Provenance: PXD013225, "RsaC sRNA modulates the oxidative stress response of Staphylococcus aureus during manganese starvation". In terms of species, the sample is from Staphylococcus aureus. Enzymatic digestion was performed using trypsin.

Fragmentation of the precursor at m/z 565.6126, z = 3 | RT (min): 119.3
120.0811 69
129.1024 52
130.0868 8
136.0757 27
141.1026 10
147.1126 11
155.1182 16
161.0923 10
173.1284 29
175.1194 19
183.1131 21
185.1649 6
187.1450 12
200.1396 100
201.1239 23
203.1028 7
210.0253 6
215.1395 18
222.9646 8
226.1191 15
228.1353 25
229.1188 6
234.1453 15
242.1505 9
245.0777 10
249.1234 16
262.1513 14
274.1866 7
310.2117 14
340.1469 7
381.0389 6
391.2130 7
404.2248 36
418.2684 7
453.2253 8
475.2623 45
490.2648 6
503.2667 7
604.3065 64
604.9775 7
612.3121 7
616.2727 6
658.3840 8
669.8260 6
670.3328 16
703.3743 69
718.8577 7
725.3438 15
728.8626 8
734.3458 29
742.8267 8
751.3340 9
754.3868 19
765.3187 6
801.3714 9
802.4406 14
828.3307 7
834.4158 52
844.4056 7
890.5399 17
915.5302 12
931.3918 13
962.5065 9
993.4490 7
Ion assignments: 175.1194 (y1 +R), 404.2248 (y4 +GAT), 475.2623 (y5 +A), 604.3065 (y6 +E), 703.3743 (y7 +V), 834.4158 (y8 +M), 962.5065 (y9 +K), 612.3121 (y11^2 +FN), 669.8260 (y12^2 +D), 734.3458 (y13^2 +E), 228.1353 (b2 +NL), 725.3438 (y13-H2O^2), 340.1469 (b3-NH3), 200.1396 (a2), 201.1239 (int VE-CO), 229.1188 (int VE), 245.0777 (int ED), 120.0811 (F immonium)
Top hit: NLEDFNKMVEAGATR, 99%
Molecular formula: C71H115N21O25S; Monoisotopic mass: 1693.8094 Da; Intensity explained: 52%; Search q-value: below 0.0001